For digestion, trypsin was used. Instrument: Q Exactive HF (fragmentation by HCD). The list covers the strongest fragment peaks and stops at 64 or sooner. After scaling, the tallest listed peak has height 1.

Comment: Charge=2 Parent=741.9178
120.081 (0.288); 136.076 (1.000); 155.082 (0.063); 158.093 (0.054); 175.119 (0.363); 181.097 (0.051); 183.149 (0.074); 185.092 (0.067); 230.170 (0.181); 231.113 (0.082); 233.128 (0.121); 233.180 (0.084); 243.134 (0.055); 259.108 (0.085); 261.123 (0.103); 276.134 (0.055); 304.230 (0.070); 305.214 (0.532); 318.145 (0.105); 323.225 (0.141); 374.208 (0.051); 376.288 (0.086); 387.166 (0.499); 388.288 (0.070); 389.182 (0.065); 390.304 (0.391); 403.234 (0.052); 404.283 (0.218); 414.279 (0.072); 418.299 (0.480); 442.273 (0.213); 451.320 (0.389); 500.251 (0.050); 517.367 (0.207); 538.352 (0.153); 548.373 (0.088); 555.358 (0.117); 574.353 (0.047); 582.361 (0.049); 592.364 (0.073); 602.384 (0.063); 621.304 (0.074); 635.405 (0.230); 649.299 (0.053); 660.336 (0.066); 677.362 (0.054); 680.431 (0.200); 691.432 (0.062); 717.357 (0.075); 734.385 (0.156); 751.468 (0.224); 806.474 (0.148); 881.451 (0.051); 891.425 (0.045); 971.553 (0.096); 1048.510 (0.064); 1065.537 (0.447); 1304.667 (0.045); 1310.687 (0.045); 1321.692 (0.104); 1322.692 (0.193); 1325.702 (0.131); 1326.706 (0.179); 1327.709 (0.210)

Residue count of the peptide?
The peptide has 10 residues.

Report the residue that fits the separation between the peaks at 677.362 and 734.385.
Delta = 57.023; match: glycine (G) (residue mass 57.021).

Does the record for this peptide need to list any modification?
Yes, specifically a TMTpro tag on the N-terminus.

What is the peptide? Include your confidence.
(tmtpro)-LPSFGPYLER
Reliability: high, 99%
Could also be: nothing close

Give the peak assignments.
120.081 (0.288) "immonium F"; 136.076 (1.000) "immonium Y"; 155.082 (0.063) "unknown"; 158.093 (0.054) "y1-NH3"; 175.119 (0.363) "y1"; 181.097 (0.051) "unknown"; 183.149 (0.074) "unknown"; 185.092 (0.067) "unknown"; 230.170 (0.181) "unknown"; 231.113 (0.082) "unknown"; 233.128 (0.121) "unknown"; 233.180 (0.084) "unknown"; 243.134 (0.055) "unknown"; 259.108 (0.085) "unknown"; 261.123 (0.103) "unknown"; 276.134 (0.055) "unknown"; 304.230 (0.070) "unknown"; 305.214 (0.532) "whole tag"; 318.145 (0.105) "int(GPY)"; 323.225 (0.141) "unknown"; 374.208 (0.051) "int(PYL)"; 376.288 (0.086) "unknown"; 387.166 (0.499) "unknown"; 388.288 (0.070) "unknown"; 389.182 (0.065) "int(PSFG)"; 390.304 (0.391) "a1"; 403.234 (0.052) "unknown"; 404.283 (0.218) "unknown"; 414.279 (0.072) "unknown"; 418.299 (0.480) "b1"; 442.273 (0.213) "unknown"; 451.320 (0.389) "unknown"; 500.251 (0.050) "unknown"; 517.367 (0.207) "unknown"; 538.352 (0.153) "unknown"; 548.373 (0.088) "unknown"; 555.358 (0.117) "unknown"; 574.353 (0.047) "unknown"; 582.361 (0.049) "unknown"; 592.364 (0.073) "unknown"; 602.384 (0.063) "b3"; 621.304 (0.074) "unknown"; 635.405 (0.230) "unknown"; 649.299 (0.053) "int(PSFGPY)"; 660.336 (0.066) "y5-NH3"; 677.362 (0.054) "y5"; 680.431 (0.200) "unknown"; 691.432 (0.062) "unknown"; 717.357 (0.075) "y6-NH3"; 734.385 (0.156) "y6"; 751.468 (0.224) "unknown"; 806.474 (0.148) "b5"; 881.451 (0.051) "y7"; 891.425 (0.045) "unknown"; 971.553 (0.096) "unknown"; 1048.510 (0.064) "y9-NH3"; 1065.537 (0.447) "y9"; 1304.667 (0.045) "unknown"; 1310.687 (0.045) "unknown"; 1321.692 (0.104) "unknown"; 1322.692 (0.193) "unknown"; 1325.702 (0.131) "unknown"; 1326.706 (0.179) "unknown"; 1327.709 (0.210) "unknown"

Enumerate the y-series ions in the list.
y1, y5, y6, y7 and y9.

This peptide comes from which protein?
Dihydropyrimidine dehydrogenase [NADP(+)] (Dpyd, O89000), residues 876 to 885 (not unique: other genes encoding it, 1).